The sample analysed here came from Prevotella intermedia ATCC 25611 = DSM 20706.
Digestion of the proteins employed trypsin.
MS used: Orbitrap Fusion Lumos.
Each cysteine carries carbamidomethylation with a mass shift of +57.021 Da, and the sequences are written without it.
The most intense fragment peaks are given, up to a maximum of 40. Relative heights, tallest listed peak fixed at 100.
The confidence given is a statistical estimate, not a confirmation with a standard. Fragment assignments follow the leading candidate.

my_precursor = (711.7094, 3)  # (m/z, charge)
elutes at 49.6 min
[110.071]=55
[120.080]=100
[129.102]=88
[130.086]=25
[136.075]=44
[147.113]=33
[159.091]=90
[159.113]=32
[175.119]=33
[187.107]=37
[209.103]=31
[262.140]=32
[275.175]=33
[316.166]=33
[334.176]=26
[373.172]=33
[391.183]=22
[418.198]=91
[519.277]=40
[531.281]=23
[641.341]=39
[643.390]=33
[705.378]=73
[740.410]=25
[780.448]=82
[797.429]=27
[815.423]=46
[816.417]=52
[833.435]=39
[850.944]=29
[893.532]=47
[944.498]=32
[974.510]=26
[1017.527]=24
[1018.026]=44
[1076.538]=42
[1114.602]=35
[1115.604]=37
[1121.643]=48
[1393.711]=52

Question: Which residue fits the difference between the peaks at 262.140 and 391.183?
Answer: The observed gap, 129.043, agrees with the residue mass of glutamate (E), 129.043.

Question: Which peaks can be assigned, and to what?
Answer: 147.113 (y1 +K), 262.140 (y2 +D), 391.183 (y3 +E), 519.277 (y4 +K), 705.378 (y6 +SV), 833.435 (y7 +Q), 1076.538 (y9 +GW), 1393.711 (y12 +GFL), 815.423 (y14++ +HV), 850.944 (y15++ +A), 1017.527 (y18++ +SFV), 187.107 (b2 +VS), 334.176 (b3 +F), 641.341 (b6 +VAH), 740.410 (b7 +V), 797.429 (b8 +G), 944.498 (b9 +F), 1114.602 (b11 +LG), 129.102 (y1-H2O), 130.086 (y1-NH3), 373.172 (y3-H2O), 816.417 (y7-NH3), 316.166 (b3-H2O), 159.113 (a2), 209.103 (int AH), 110.071 (immonium H), 120.080 (immonium F), 159.091 (immonium W), 1018.026 (y18++ M+1), 1115.604 (b11 M+1)

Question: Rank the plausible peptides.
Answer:
- VSFVAHVGFLGWQSVKEDK - 99%